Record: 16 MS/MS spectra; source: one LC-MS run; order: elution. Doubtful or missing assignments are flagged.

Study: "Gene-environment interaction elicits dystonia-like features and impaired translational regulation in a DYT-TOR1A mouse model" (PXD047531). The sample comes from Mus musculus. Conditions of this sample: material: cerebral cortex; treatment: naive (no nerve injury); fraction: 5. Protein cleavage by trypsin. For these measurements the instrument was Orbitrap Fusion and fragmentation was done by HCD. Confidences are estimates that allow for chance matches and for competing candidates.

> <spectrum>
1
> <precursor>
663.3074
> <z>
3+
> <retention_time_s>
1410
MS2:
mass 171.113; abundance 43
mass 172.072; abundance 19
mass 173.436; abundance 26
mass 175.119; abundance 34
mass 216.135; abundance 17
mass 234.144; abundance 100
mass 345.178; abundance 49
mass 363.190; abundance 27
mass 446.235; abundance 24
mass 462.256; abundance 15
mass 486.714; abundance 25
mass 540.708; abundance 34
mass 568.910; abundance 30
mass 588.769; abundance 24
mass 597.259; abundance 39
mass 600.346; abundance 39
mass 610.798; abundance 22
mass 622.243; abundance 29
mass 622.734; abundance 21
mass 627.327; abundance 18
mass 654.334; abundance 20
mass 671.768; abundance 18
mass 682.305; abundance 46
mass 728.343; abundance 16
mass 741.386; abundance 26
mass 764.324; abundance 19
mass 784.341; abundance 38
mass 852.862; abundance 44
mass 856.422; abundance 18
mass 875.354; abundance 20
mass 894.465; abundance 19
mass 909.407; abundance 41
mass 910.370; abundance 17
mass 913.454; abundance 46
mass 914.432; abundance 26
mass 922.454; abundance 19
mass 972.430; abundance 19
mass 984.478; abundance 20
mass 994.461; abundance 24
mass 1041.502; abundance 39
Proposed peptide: AVIHYRDDETM[+31.9898]YVESK
Chance of being right: 35%
Annotated peaks: y2 at 234.144 | y3 at 363.190 | y4 at 462.256 | y12++ at 784.341 | y13++ at 852.862 | y13+++ at 568.910 | y14++ at 909.407 | b2 at 171.113 | b11++ at 682.305 | y2-H2O at 216.135 | y3-H2O at 345.178 | precursor++ at 994.461

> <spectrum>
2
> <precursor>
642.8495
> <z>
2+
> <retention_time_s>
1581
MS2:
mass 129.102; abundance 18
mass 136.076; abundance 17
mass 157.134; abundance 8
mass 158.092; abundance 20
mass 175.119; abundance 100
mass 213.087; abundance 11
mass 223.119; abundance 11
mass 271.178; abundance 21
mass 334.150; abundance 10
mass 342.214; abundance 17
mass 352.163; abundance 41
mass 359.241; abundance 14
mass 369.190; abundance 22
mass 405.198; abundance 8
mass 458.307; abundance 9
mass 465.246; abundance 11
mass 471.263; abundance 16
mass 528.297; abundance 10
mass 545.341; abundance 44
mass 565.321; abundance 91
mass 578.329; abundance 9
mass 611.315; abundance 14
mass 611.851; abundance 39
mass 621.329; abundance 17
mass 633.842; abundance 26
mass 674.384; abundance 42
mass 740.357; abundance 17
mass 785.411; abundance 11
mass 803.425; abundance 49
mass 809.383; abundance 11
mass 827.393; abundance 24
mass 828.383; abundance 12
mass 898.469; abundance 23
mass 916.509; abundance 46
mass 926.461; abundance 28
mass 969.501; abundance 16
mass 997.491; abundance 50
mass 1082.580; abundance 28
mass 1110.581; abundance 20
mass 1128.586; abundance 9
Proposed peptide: [+26.0157]-EGRLEESVALR
Chance of being right: 90%
PTMs: an acetaldehyde adduct on the N-terminus | Precursor mass error: +0.8 ppm
Annotated peaks: y1 at 175.119 | y3 at 359.241 | y4 at 458.307 | y5 at 545.341 | y6 at 674.384 | y7 at 803.425 | y8 at 916.509 | y10++ at 565.321 | b2 at 213.087 | b3 at 369.190 | b5 at 611.315 | b6 at 740.357 | b7 at 827.393 | b8 at 926.461 | b9 at 997.491 | b10 at 1110.581 | y1-NH3 at 158.092 | y2-NH3 at 271.178 | y3-NH3 at 342.214 | y7-H2O at 785.411 | y9-NH3++ at 528.297 | b3-NH3 at 352.163 | b4-NH3 at 465.246 | b7-H2O at 809.383 | b7-H2O++ at 405.198 | a8 at 898.469 | a9 at 969.501 | a10 at 1082.580 | precursor-H2O++ at 633.842

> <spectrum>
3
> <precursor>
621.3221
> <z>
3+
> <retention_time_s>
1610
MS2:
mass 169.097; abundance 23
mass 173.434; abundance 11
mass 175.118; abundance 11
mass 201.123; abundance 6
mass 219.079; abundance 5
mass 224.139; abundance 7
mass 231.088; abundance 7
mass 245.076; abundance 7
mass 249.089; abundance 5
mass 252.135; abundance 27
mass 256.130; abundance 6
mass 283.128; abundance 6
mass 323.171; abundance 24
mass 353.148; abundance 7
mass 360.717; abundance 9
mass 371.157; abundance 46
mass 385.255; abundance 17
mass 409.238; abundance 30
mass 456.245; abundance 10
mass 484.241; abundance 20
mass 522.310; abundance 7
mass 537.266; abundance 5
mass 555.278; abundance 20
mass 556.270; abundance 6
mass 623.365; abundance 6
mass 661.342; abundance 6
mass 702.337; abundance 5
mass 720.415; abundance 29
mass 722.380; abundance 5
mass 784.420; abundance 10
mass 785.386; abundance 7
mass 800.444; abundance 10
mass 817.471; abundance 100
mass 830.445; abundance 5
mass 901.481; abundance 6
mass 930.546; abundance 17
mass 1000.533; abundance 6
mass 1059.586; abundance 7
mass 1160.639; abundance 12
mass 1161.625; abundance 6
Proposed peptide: [+26.0157]-AASDIAM[+15.9949]TELPPTHPIR
Chance of being right: 90%
PTMs: an acetaldehyde adduct on the N-terminus and oxidation on M7 | Precursor mass error: +2.2 ppm
Annotated peaks: y1 at 175.118 | y3 at 385.255 | y4 at 522.310 | y5 at 623.365 | y6 at 720.415 | y6++ at 360.717 | y7 at 817.471 | y7++ at 409.238 | y8 at 930.546 | y9 at 1059.586 | y10 at 1160.639 | b2 at 169.097 | b3 at 256.130 | b4 at 371.157 | b5 at 484.241 | b6 at 555.278 | y7-NH3 at 800.444 | b4-H2O at 353.148 | b6-H2O at 537.266 | a5 at 456.245 | internal-AM[+15.9949] at 219.079 | internal-M[+15.9949]T at 249.089

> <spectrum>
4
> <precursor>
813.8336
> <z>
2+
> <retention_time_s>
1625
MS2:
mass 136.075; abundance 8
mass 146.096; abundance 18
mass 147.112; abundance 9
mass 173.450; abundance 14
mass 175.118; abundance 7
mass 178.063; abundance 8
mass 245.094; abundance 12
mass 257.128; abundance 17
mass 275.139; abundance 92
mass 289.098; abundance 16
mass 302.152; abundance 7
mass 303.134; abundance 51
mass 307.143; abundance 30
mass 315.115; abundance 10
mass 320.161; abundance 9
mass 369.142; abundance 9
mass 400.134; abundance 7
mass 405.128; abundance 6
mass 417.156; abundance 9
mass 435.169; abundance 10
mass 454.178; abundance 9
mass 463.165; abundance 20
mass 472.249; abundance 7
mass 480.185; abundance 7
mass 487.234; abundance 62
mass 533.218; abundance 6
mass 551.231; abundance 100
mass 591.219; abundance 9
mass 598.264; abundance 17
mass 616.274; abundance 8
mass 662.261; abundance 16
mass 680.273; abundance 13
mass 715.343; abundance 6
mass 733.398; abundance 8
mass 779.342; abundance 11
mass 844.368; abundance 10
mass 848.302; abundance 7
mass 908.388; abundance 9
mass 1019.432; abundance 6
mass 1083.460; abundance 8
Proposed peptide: [+26.0157]-EFC[+57.0215]QQEVEPM[+15.9949]C[+57.0215]K
Chance of being right: 90%
PTMs: an acetaldehyde adduct on the N-terminus, carbamidomethylation on C3, oxidation on M10 and carbamidomethylation on C11 | Precursor mass error: +0.2 ppm
Annotated peaks: y1 at 147.112 | y2 at 307.143 | y3 at 454.178 | y4 at 551.231 | y5 at 680.273 | y6 at 779.342 | y7 at 908.388 | b2 at 303.134 | b3 at 463.165 | b4 at 591.219 | y4-CH4SO at 487.234 | y4-H2O at 533.218 | y5-CH4SO at 616.274 | y5-H2O at 662.261 | y6-CH4SO at 715.343 | a2 at 275.139 | a3 at 435.169 | internal-PM[+15.9949] at 245.094 | internal-C[+57.0215]Q at 289.098 | internal-PM[+15.9949]C[+57.0215] at 405.128 | internal-C[+57.0215]QQ at 417.156

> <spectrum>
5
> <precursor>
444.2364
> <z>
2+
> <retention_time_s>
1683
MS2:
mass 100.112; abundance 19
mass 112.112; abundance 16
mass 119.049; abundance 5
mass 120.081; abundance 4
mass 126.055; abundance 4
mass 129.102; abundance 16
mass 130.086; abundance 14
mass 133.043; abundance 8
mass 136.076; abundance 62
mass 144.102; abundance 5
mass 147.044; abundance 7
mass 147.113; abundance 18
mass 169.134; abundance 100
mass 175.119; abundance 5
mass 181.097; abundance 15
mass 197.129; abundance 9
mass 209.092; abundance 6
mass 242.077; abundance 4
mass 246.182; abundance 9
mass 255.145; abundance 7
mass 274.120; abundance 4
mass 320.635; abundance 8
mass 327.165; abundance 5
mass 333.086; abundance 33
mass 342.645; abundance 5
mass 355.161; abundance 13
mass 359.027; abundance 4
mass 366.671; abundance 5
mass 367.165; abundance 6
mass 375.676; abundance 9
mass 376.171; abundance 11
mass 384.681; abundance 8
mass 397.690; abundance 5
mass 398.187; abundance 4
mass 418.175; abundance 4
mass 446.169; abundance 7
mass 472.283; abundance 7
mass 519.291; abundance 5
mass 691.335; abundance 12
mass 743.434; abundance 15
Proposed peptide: [+26.0157]-GLGDC[+57.0215]LVK
Chance of being right: 70%
Annotated peaks: y1 at 147.113 | y2 at 246.182 | y4 at 519.291 | b2 at 197.129 | y1-H2O at 129.102 | y1-NH3 at 130.086 | a2 at 169.134 | internal-GDC[+57.0215] at 333.086 | internal-LGDC[+57.0215] at 446.169 | C(cam) immonium at 133.043

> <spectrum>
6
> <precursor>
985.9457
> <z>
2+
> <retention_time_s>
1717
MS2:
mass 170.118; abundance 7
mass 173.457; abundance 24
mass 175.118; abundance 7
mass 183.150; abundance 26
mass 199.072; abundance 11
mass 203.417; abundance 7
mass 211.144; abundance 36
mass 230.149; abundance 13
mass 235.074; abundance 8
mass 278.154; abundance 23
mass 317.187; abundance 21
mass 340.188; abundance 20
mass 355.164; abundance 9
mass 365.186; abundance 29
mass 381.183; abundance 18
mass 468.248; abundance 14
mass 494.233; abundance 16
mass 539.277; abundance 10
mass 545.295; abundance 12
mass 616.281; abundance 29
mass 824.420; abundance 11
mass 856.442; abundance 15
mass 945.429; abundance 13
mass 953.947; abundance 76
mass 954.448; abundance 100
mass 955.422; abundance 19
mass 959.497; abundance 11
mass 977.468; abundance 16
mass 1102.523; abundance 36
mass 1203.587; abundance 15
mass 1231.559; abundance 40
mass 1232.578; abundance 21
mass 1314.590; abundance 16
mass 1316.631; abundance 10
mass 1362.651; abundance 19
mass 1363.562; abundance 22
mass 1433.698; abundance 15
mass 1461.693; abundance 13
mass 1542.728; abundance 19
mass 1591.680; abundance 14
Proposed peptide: [+26.0157]-LAEQAERYDEM[+15.9949]VESMK
Chance of being right: 90%
PTMs: an acetaldehyde adduct on the N-terminus and oxidation on M11 | Precursor mass error: +0.4 ppm
Annotated peaks: y2 at 278.154 | y3 at 365.186 | y4 at 494.233 | b2 at 211.144 | b3 at 340.188 | b4 at 468.248 | b5 at 539.277 | b7 at 824.420 | b9 at 1102.523 | b10 at 1231.559 | b10++ at 616.281 | b11-CH4SO at 1314.590 | a2 at 183.150 | precursor-CH4SO++ at 953.947 | precursor-CH4SO++ isotope at 954.448

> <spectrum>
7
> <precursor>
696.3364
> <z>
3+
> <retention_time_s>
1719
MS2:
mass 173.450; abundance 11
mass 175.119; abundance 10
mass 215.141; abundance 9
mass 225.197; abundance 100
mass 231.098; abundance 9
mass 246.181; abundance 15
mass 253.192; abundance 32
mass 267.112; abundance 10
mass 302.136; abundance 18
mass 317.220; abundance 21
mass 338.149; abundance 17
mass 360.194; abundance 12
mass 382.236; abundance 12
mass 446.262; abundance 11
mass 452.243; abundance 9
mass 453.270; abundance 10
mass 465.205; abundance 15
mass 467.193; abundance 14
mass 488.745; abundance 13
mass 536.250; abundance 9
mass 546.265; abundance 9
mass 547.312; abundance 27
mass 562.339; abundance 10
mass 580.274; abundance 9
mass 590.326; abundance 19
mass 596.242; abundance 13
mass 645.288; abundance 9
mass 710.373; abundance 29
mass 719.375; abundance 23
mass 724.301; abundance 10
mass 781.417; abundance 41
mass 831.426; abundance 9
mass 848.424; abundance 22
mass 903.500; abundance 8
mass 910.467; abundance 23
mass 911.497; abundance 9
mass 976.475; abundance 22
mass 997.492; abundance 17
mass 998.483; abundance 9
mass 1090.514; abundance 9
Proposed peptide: [+26.0157]-LLEAHEEQNSEAYTEAVK
Chance of being right: 90%
PTMs: an acetaldehyde adduct on the N-terminus | Precursor mass error: +0.9 ppm
Annotated peaks: y2 at 246.181 | y3 at 317.220 | y4 at 446.262 | y5 at 547.312 | y6 at 710.373 | y7 at 781.417 | y8 at 910.467 | y9 at 997.492 | b2 at 253.192 | b3 at 382.236 | b4 at 453.270 | b5 at 590.326 | b6 at 719.375 | b6++ at 360.194 | b7 at 848.424 | b8 at 976.475 | b8++ at 488.745 | b9 at 1090.514 | b10-H2O++ at 580.274 | b11-NH3++ at 645.288 | a2 at 225.197 | a5 at 562.339 | internal-TE at 231.098 | internal-HE at 267.112 | internal-TEA at 302.136 | internal-EAH at 338.149 | internal-EAHE at 467.193

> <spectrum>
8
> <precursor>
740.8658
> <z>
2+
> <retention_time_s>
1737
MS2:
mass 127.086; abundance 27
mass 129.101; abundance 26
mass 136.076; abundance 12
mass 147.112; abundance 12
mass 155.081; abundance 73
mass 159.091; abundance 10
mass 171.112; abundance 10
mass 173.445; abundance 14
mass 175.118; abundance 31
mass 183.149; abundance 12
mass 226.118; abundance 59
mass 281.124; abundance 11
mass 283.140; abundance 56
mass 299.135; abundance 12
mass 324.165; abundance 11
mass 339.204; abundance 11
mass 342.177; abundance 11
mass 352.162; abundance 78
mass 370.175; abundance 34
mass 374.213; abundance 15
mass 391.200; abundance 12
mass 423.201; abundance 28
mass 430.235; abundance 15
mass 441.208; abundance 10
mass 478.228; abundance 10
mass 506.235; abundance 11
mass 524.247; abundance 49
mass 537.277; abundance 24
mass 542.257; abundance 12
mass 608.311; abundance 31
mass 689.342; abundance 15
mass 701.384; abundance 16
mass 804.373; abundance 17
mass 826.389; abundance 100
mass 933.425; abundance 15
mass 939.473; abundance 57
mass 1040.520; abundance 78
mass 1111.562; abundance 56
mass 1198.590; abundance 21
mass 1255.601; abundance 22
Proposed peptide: [+26.0157]-AGAGSATLSMAYAGAR
Chance of being right: 90%
PTMs: an acetaldehyde adduct on the N-terminus | Precursor mass error: +2.0 ppm
Annotated peaks: y1 at 175.118 | y4 at 374.213 | y5 at 537.277 | y6 at 608.311 | y8 at 826.389 | y9 at 939.473 | y10 at 1040.520 | y11 at 1111.562 | y12 at 1198.590 | y13 at 1255.601 | b2 at 155.081 | b3 at 226.118 | b4 at 283.140 | b5 at 370.175 | b6 at 441.208 | b7 at 542.257 | b5-H2O at 352.162 | b6-H2O at 423.201 | b7-H2O at 524.247 | a2 at 127.086 | a5 at 342.177 | Y immonium at 136.076

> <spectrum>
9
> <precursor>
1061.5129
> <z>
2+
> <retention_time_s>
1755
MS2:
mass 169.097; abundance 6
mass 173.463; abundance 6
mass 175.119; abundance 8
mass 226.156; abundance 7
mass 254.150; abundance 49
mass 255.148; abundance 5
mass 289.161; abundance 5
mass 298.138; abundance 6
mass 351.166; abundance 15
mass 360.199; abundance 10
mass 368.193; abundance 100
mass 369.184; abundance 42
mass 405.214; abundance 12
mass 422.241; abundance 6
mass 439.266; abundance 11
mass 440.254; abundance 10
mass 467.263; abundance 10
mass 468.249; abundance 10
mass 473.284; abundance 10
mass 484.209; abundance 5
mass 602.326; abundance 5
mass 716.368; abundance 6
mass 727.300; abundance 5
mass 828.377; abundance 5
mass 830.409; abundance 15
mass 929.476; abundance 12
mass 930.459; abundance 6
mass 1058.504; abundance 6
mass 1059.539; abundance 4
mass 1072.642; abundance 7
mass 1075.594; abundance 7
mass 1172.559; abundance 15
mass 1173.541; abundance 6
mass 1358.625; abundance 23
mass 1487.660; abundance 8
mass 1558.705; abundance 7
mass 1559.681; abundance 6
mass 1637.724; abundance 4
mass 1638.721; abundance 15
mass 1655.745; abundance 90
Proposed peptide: [+26.0157]-INNVPAEGENEVNNELANR
Chance of being right: 85%
PTMs: an acetaldehyde adduct on the N-terminus | Precursor mass error: +1.2 ppm
Annotated peaks: y1 at 175.119 | y2 at 289.161 | y3 at 360.199 | y4 at 473.284 | y5 at 602.326 | y6 at 716.368 | y7 at 830.409 | y8 at 929.476 | y9 at 1058.504 | y10 at 1172.559 | y12 at 1358.625 | y13 at 1487.660 | y14 at 1558.705 | y15 at 1655.745 | y15++ at 828.377 | b2 at 254.150 | b3 at 368.193 | b4 at 467.263 | y15-H2O at 1637.724 | y15-NH3 at 1638.721 | b3-NH3 at 351.166 | a2 at 226.156 | a4 at 439.266 | internal-PA at 169.097 | internal-PAE at 298.138

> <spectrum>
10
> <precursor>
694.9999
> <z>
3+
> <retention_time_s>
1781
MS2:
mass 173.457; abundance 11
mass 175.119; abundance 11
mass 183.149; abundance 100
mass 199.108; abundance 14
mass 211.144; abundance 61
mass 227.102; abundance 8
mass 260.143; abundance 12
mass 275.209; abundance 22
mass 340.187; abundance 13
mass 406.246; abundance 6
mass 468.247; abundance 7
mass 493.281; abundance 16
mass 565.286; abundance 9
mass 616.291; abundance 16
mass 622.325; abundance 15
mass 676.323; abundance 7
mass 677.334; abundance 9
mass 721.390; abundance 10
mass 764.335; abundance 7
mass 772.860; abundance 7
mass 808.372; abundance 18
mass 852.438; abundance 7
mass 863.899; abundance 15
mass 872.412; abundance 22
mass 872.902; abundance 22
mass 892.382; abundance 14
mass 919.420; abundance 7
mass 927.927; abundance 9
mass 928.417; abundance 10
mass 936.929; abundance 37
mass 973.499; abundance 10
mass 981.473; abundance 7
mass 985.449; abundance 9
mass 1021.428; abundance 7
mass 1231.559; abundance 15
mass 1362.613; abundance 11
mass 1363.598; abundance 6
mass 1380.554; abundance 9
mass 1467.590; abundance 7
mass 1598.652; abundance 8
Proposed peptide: [+26.0157]-LAEQAERYDEMVESMKK
Chance of being right: 80%
Annotated peaks: y2 at 275.209 | y3 at 406.246 | y4 at 493.281 | y5 at 622.325 | y6 at 721.390 | y7 at 852.438 | y8 at 981.473 | y12++ at 772.860 | y13++ at 808.372 | y14++ at 872.412 | y15++ at 936.929 | b2 at 211.144 | b3 at 340.187 | b4 at 468.247 | b10 at 1231.559 | b10++ at 616.291 | b11 at 1362.613 | y12-NH3++ at 764.335 | y14-NH3++ at 863.899 | y15-H2O++ at 927.927 | y15-NH3++ at 928.417 | a2 at 183.149 | internal-MK at 260.143

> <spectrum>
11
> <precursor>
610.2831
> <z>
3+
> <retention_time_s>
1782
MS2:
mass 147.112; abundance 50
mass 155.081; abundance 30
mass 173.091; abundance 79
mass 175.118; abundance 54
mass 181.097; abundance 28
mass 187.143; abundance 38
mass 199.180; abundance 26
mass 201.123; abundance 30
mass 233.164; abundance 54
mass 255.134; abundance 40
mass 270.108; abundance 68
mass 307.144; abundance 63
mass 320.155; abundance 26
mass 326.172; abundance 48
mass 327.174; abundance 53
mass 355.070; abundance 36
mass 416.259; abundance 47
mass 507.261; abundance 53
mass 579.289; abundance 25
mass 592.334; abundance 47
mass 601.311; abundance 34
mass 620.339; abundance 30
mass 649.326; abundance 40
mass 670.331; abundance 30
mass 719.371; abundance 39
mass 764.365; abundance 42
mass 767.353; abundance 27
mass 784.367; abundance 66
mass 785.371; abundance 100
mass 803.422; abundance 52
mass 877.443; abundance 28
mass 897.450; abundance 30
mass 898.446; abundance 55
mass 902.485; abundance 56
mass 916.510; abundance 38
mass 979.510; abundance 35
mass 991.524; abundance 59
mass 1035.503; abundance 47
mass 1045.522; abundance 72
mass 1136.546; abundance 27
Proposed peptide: [+26.0157]-GADIM[+15.9949]YTGTLDC[+57.0215]WRK
Chance of being right: 85%
PTMs: an acetaldehyde adduct on the N-terminus, oxidation on M5 and carbamidomethylation on C12 | Precursor mass error: -0.5 ppm
Annotated peaks: y1 at 147.112 | y4 at 649.326 | y5 at 764.365 | y6 at 877.443 | y8 at 1035.503 | y9 at 1136.546 | b2 at 155.081 | b3 at 270.108

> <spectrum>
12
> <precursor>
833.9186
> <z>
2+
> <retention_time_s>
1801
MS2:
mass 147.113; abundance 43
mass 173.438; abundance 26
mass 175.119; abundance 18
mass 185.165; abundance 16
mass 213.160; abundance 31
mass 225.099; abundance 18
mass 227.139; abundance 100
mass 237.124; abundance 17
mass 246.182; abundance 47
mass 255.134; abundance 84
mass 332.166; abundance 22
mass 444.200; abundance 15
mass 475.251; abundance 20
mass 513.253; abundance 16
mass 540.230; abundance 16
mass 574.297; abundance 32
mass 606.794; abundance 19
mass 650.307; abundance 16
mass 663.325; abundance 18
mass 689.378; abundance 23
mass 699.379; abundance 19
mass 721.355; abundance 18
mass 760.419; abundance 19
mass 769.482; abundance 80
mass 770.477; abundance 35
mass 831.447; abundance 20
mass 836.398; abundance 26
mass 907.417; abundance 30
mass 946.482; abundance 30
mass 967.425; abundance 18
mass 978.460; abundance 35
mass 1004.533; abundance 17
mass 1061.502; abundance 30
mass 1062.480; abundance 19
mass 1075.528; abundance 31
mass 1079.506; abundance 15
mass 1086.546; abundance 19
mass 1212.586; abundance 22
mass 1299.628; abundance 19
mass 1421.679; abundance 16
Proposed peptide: [+26.0157]-DLLSHEDAATLNDVK
Chance of being right: 80%
Annotated peaks: y1 at 147.113 | y2 at 246.182 | y4 at 475.251 | y6 at 689.378 | y7 at 760.419 | y8 at 831.447 | y9 at 946.482 | y10 at 1075.528 | y11 at 1212.586 | y11++ at 606.794 | y12 at 1299.628 | y12++ at 650.307 | b2 at 255.134 | b6 at 721.355 | b8 at 907.417 | b9 at 978.460 | b10 at 1079.506 | b13 at 1421.679 | b2-H2O at 237.124 | b5-H2O at 574.297 | b10-H2O at 1061.502 | a2 at 227.139 | internal-SH at 225.099

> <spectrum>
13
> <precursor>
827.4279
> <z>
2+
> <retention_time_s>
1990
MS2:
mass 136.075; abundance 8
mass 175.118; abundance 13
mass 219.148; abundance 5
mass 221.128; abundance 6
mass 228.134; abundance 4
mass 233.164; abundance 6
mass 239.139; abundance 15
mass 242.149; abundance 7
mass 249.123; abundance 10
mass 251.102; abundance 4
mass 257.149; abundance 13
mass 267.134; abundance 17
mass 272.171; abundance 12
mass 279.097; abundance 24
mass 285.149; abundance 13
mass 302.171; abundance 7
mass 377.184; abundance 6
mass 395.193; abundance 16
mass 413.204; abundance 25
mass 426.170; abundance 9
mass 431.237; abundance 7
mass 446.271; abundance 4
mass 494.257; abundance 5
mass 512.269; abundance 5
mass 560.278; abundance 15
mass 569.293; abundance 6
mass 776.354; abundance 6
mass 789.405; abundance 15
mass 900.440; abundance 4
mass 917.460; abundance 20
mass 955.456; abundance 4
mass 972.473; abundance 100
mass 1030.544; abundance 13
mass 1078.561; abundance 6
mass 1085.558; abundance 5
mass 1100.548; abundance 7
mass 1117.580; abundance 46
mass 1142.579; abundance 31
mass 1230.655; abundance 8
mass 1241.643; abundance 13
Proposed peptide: [+42.0106]-ELQVGIPVTDEAGQR
Chance of being right: 70%
Annotated peaks: y1 at 175.118 | y4 at 431.237 | y5 at 560.278 | y7 at 776.354 | y9 at 972.473 | y10 at 1085.558 | y11 at 1142.579 | y12 at 1241.643 | b2 at 285.149 | b3 at 413.204 | b4 at 512.269 | b5 at 569.293 | y9-NH3 at 955.456 | b2-H2O at 267.134 | b3-H2O at 395.193 | b4-H2O at 494.257 | a2 at 257.149 | internal-QV at 228.134 | internal-LQ at 242.149

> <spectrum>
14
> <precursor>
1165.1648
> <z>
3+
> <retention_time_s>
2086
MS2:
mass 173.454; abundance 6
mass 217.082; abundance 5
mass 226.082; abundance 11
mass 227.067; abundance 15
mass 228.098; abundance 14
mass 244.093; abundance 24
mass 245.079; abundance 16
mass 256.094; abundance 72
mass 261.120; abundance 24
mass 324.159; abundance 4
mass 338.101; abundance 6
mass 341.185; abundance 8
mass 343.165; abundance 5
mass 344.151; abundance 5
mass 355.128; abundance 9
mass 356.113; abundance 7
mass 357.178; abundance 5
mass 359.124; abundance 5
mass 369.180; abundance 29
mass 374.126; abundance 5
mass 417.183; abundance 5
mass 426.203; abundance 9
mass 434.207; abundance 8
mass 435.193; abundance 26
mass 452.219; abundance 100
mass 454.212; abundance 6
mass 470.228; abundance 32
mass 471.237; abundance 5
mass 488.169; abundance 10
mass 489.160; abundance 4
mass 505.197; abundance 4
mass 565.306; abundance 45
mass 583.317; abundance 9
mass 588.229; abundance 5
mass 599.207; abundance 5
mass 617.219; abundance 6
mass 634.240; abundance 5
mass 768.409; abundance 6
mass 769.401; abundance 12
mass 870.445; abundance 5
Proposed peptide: [+26.0157]-DNLTLWTSDM[+15.9949]QGDGEEQNKEALQDVEDENQ
Chance of being right: 40%
Annotated peaks: y2 at 261.120 | y4 at 505.197 | y5 at 634.240 | b2 at 256.094 | b3 at 369.180 | b4 at 470.228 | b5 at 583.317 | b6 at 769.401 | b7 at 870.445 | y2-NH3 at 244.093 | y4-NH3 at 488.169 | y5-NH3 at 617.219 | b4-H2O at 452.219 | b5-H2O at 565.306 | a2 at 228.098 | a3 at 341.185 | internal-ED-CO at 217.082 | internal-ED-H2O at 227.067 | internal-ED at 245.079 | internal-QDV at 343.165 | internal-DVE at 344.151 | internal-EDE-H2O at 356.113 | internal-LQD at 357.178 | internal-DEN at 359.124 | internal-EDE at 374.126

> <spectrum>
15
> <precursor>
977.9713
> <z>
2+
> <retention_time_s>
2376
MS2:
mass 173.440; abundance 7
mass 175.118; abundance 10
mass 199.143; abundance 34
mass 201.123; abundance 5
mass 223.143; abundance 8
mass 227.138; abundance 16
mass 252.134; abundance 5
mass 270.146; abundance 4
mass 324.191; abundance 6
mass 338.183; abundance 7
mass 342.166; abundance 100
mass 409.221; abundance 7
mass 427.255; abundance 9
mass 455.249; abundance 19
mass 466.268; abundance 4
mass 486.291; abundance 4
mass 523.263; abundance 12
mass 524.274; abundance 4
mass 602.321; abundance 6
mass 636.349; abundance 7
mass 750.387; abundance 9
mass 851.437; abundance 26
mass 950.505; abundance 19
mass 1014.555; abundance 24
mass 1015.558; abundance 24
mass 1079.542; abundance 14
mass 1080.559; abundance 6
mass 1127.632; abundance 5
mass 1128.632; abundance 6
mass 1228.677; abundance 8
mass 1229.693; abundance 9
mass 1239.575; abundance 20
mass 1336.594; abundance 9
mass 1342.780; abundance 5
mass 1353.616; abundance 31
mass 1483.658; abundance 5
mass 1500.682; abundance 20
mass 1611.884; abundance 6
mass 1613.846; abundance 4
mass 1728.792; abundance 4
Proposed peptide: [+26.0157]-SLDLFNC[+57.0215]EVTNLNAYR
Chance of being right: 85%
PTMs: an acetaldehyde adduct on the N-terminus and carbamidomethylation on C7 | Precursor mass error: +1.3 ppm
Annotated peaks: y1 at 175.118 | y2 at 338.183 | y3 at 409.221 | y4 at 523.263 | y5 at 636.349 | y6 at 750.387 | y7 at 851.437 | y8 at 950.505 | y9 at 1079.542 | y10 at 1239.575 | y11 at 1353.616 | y12 at 1500.682 | y14 at 1728.792 | b2 at 227.138 | b3 at 342.166 | b4 at 455.249 | b5 at 602.321 | y11-NH3 at 1336.594 | y12-NH3 at 1483.658 | a2 at 199.143 | a4 at 427.255 | internal-VT at 201.123

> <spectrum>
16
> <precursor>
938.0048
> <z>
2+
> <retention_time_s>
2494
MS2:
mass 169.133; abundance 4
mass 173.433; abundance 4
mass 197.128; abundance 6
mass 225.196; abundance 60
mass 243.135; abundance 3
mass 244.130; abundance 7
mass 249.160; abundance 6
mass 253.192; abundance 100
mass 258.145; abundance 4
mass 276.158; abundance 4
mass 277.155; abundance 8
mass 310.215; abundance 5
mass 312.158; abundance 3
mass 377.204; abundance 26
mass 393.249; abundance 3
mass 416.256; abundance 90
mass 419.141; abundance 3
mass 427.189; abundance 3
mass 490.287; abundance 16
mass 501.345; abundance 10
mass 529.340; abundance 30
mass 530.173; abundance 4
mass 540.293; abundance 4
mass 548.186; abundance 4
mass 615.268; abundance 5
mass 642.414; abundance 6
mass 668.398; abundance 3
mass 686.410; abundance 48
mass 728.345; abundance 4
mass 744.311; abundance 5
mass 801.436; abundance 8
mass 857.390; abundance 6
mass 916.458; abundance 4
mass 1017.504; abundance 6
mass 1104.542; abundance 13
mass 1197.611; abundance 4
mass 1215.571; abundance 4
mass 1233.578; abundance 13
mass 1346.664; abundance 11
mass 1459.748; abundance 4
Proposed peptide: [+26.0157]-LLYLLESTDDPVITEK
Chance of being right: 90%
PTMs: an acetaldehyde adduct on the N-terminus | Precursor mass error: +1.4 ppm
Annotated peaks: y2 at 276.158 | y3 at 377.204 | y4 at 490.287 | y6 at 686.410 | y7 at 801.436 | y8 at 916.458 | y9 at 1017.504 | y10 at 1104.542 | y11 at 1233.578 | y12 at 1346.664 | y13 at 1459.748 | b2 at 253.192 | b3 at 416.256 | b4 at 529.340 | b5 at 642.414 | y2-H2O at 258.145 | y6-H2O at 668.398 | y11-H2O at 1215.571 | a2 at 225.196 | a4 at 501.345 | internal-PV-CO at 169.133 | internal-PV at 197.128 | internal-LE at 243.135 | internal-LY-CO at 249.160 | internal-LY at 277.155 | internal-PVI at 310.215 | internal-DPV at 312.158 | internal-STDD at 419.141